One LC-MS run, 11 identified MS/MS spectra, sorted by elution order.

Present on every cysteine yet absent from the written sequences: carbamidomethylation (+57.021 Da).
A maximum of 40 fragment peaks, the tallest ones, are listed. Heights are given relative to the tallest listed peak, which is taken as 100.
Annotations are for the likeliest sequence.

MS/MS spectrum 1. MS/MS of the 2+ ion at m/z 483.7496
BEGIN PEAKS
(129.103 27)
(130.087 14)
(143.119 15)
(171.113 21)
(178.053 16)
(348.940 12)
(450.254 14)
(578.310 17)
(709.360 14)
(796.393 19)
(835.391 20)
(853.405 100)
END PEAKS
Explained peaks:
450.254 → y4
578.310 → y5 +Q
709.360 → y6 +M
796.393 → y7 +S
853.405 → y8 +G
171.113 → b2 +IG
129.103 → y1-18
130.087 → y1-17
835.391 → y8-18
143.119 → a2
Proposed sequence: IGSMQTTTK
Confidence: 0.99
Mass error: -0.6 ppm; Observed mass: 965.485 Da

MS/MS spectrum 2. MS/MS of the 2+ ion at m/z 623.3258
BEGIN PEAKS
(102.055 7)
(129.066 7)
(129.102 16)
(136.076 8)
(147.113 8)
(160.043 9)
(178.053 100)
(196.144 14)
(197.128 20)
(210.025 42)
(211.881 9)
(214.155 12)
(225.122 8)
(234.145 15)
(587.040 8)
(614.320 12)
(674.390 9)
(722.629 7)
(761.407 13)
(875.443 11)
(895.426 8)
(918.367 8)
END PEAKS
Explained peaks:
147.113 → y1 +K
234.145 → y2 +S
674.390 → y6
761.407 → y7 +S
875.443 → y8 +N
129.102 → y1-18
225.122 → b2-17
895.426 → b8-18
214.155 → a2
614.320 → parent-18^2
102.055 → Imm-E
Proposed sequence: QLENSINNVSK
Confidence: 0.99
Mass error: +0.8 ppm; Observed mass: 1244.637 Da

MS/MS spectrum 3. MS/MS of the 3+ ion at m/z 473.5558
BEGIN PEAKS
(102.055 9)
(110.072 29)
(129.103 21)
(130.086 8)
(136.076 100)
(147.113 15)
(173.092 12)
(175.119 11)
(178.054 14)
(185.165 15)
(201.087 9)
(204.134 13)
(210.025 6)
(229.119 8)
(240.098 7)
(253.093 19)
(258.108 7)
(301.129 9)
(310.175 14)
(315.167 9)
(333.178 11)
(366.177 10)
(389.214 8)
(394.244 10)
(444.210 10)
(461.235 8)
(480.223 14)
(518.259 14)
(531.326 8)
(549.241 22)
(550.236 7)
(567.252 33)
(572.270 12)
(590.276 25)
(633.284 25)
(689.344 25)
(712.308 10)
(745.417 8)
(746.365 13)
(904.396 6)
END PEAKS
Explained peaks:
147.113 → y1 +K
204.134 → y2 +G
333.178 → y3 +E
461.235 → y4 +Q
590.276 → y5 +E
689.344 → y6 +V
253.093 → b2 +HD
366.177 → b3 +L
480.223 → b4 +N
567.252 → b5 +S
129.103 → y1-18
130.086 → y1-17
315.167 → y3-18
444.210 → y4-17
572.270 → y5-18
549.241 → b5-18
712.308 → b6-18
229.119 → internal DL
240.098 → internal EQ-18
258.108 → internal EQ
102.055 → Imm-E
110.072 → Imm-H
136.076 → Imm-Y
Proposed sequence: HDLNSYVEQEGK
Confidence: 0.99
Mass error: -1.3 ppm; Observed mass: 1417.646 Da

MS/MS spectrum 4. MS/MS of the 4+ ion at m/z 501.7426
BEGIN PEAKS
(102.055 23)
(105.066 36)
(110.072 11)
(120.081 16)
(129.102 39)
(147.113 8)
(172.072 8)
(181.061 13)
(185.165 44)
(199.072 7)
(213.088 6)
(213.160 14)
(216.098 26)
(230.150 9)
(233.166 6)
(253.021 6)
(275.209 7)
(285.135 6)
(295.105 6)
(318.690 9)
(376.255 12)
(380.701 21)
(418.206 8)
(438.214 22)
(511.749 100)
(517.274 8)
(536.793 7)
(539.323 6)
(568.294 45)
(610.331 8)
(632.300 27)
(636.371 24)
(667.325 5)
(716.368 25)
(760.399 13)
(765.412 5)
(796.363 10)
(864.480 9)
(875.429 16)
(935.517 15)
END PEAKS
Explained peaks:
147.113 → y1 +K
275.209 → y2 +K
376.255 → y3 +T
539.323 → y4 +Y
636.371 → y5 +P
318.690 → y5^2
765.412 → y6 +E
864.480 → y7 +V
935.517 → y8 +A
536.793 → y9^2 +H
610.331 → y10^2 +F
716.368 → y12^2 +PD
216.098 → b2 +SQ
129.102 → y1-18
199.072 → b2-17
667.325 → internal PDFHAV
102.055 → Imm-E
110.072 → Imm-H
120.081 → Imm-F
Proposed sequence: SQNGGEPDFHAVEPYTKK
Confidence: 0.99
Mass error: +1.4 ppm; Observed mass: 2002.941 Da

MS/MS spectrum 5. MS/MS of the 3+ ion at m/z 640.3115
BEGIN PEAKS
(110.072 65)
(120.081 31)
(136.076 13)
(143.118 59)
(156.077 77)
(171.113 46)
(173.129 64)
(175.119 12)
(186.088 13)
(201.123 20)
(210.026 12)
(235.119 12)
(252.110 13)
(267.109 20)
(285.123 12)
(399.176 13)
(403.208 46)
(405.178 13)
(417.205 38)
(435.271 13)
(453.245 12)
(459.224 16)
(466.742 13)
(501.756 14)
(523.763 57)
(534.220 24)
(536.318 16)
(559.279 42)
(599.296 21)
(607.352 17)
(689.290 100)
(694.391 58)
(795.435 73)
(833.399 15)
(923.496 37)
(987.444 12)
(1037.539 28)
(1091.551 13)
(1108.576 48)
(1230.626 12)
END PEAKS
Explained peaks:
156.077 → y1 +H
285.123 → y2 +E
689.290 → y6
987.444 → y9 +NAL
201.123 → b2 +SL
599.296 → b5 +FHN
833.399 → b7 +PH
417.205 → b7^2
466.742 → b8^2 +V
523.763 → b9^2 +N
559.279 → b10^2 +A
1230.626 → b11 +L
267.109 → y2-18
173.129 → a2
186.088 → internal NA
235.119 → internal PH
252.110 → internal HN
399.176 → internal FHN
405.178 → internal PSGY
534.220 → internal PSGYE
110.072 → Imm-H
120.081 → Imm-F
136.076 → Imm-Y
Proposed sequence: SLFHNPHVNALPSGYEH
Confidence: 0.99
Mass error: +0.2 ppm; Observed mass: 1917.913 Da

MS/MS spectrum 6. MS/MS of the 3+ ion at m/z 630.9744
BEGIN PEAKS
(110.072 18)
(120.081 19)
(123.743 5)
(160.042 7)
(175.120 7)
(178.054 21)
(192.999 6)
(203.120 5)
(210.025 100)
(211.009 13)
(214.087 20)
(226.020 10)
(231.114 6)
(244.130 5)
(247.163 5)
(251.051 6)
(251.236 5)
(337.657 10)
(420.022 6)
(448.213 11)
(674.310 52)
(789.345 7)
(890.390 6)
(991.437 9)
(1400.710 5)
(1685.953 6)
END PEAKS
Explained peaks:
175.120 → y1 +R
448.213 → y4 +TGD
674.310 → y6 +PE
337.657 → y6^2
789.345 → y7 +D
890.390 → y8 +T
991.437 → y9 +T
244.130 → internal SGV
Proposed sequence: GSSGVGLTAAVTTDPETGDR
Confidence: 0.90
Mass error: +2.5 ppm; Observed mass: 1889.901 Da

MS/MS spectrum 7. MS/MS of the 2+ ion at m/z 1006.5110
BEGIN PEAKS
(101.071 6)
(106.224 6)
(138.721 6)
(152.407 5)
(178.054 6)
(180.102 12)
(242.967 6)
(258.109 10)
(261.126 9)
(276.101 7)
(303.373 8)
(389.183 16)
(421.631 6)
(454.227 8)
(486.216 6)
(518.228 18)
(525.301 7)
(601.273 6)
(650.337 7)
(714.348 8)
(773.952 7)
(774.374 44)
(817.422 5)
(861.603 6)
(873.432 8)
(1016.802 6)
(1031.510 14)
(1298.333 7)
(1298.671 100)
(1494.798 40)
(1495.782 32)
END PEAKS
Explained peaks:
774.374 → y7
873.432 → y8 +V
1031.510 → y10 +SA
1298.671 → y13 +PGI
1494.798 → y15 +PV
261.126 → b2 +LM[+15.9949]
389.183 → b3 +Q
518.228 → b4 +E
714.348 → b6 +PV
454.227 → b4-64
258.109 → internal QE
276.101 → internal M[+15.9949]Q
525.301 → internal PGISAV
101.071 → Imm-Q
Proposed sequence: LM[+15.9949]QEPVPGISAVPSETNAR
Confidence: 0.90
Mass error: +1.5 ppm; Observed mass: 2011.007 Da

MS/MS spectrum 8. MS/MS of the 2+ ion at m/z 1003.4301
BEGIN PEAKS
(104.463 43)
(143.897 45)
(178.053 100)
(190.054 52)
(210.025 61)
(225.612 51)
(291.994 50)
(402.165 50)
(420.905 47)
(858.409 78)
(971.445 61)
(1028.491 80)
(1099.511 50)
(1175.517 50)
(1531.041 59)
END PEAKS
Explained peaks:
858.409 → y7
1028.491 → y9 +GL
1175.517 → y10 +M[+15.9949]
402.165 → b3 +[+42.0106]-MDL
Proposed sequence: [+42.0106]-MDLEDNAM[+15.9949]GLTHEQTDK
Confidence: 0.90
Mass error: +2.6 ppm; Observed mass: 2004.846 Da

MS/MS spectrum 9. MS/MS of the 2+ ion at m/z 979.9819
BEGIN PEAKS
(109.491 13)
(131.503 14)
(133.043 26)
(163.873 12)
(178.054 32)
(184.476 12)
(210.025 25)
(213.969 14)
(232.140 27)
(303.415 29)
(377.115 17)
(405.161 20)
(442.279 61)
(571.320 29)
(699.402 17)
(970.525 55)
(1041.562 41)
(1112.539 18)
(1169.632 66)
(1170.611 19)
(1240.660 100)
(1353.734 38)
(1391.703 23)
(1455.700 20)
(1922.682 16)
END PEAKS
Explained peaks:
232.140 → y2 +GR
442.279 → y4 +PI
571.320 → y5 +E
970.525 → y9
1041.562 → y10 +A
1169.632 → y11 +Q
1240.660 → y12 +A
1353.734 → y13 +L
133.043 → Imm-C(cam)
Proposed sequence: AACDTSLAQATANLEPIGR
Confidence: 0.90
Mass error: -1.8 ppm; Observed mass: 1957.949 Da

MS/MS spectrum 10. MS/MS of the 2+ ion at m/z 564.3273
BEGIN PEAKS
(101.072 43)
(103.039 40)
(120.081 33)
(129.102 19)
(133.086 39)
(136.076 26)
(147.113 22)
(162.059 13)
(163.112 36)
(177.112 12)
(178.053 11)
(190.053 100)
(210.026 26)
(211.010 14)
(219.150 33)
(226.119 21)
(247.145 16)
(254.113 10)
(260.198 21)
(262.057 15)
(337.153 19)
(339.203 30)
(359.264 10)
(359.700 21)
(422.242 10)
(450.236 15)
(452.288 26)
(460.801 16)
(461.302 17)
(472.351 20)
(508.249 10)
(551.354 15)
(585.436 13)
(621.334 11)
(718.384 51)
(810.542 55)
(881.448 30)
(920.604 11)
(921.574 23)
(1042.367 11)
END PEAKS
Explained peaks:
147.113 → y1 +K
260.198 → y2 +L
359.264 → y3 +V
472.351 → y4 +L
585.436 → y5 +I
810.542 → y7 +PQ
190.053 → b1 +[+42.0106]-M[+15.9949]
129.102 → y1-18
921.574 → y8-17
254.113 → b2-64
162.059 → a1
339.203 → internal PQI
452.288 → internal PQIL
551.354 → internal PQILV
101.072 → Imm-Q
Proposed sequence: [+42.0106]-M[+15.9949]QPQILVLK
Confidence: 0.99
Mass error: -1.7 ppm; Observed mass: 1126.640 Da

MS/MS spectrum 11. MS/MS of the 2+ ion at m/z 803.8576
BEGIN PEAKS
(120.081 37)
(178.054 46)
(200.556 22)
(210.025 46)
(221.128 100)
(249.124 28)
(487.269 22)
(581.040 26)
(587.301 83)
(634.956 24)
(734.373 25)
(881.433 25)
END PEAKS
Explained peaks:
587.301 → y5
734.373 → y6 +F
881.433 → y7 +F
249.124 → b2 +TF
221.128 → a2
120.081 → Imm-F
Proposed sequence: TFTCDTFFPDIDK
Confidence: 0.90
Mass error: -0.9 ppm; Observed mass: 1605.701 Da

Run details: The digesting enzyme was trypsin. Peptides were fragmented with HCD and the spectra were recorded on Q Exactive.